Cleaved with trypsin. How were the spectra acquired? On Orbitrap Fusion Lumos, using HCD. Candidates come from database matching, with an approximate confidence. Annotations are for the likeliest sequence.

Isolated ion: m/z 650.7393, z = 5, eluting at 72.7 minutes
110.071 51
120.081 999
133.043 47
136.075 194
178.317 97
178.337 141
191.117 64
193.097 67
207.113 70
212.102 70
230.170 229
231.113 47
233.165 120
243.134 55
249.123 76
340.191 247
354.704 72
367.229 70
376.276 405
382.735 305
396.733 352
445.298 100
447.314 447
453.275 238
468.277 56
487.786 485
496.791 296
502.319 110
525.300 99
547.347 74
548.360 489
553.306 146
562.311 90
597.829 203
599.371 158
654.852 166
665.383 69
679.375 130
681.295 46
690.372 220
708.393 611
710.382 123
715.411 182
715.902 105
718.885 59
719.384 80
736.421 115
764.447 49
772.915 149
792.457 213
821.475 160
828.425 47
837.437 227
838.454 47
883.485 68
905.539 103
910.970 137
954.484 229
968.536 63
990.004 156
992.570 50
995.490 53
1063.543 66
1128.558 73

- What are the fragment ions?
  376.276 [y1 +K[+229.1629]], 447.314 [y2 +A], 548.360 [y3 +T], 708.393 [y4 +C[+57.0215]], 354.704 [y4++], 821.475 [y5 +I], 968.536 [y6 +F], 367.229 [b1 +[+229.1629]-H], 468.277 [b2 +T], 525.300 [b3 +G], 679.375 [b5 +PG], 340.191 [b5++], 792.457 [b6 +I], 396.733 [b6++], 905.539 [b7 +L], 453.275 [b7++], 992.570 [b8 +S], 496.791 [b8++], 562.311 [b9++ +M], 597.829 [b10++ +A], 654.852 [b11++ +N], 690.372 [b12++ +A], 718.885 [b13++ +G], 487.786 [b8-H2O++], 553.306 [b9-H2O++], 995.490 [b19-NH3++], 212.102 [int. PN], 110.071 [imm H], 120.081 [imm F], 133.043 [imm C(cam)], 230.170 [cleaved tag], 719.384 [b13++ iso1]

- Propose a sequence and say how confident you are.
  [+229.1629]-HTGPGILSMANAGPNTNGSQFFIC[+57.0215]TAK[+229.1629]
Confidence in the match: high
Could also be: none

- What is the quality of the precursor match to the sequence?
  Using the theoretical m/z of 650.7368, one obtains an error of +3.8 ppm.

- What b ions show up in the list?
  b1, b2, b3, b5, b6, b7, b8, b9, b10, b11, b12 and b13.

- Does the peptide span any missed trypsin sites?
  Zero.

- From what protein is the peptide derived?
  Peptidyl-prolyl cis-trans isomerase A (PPIA, P62937), residues 92 to 118.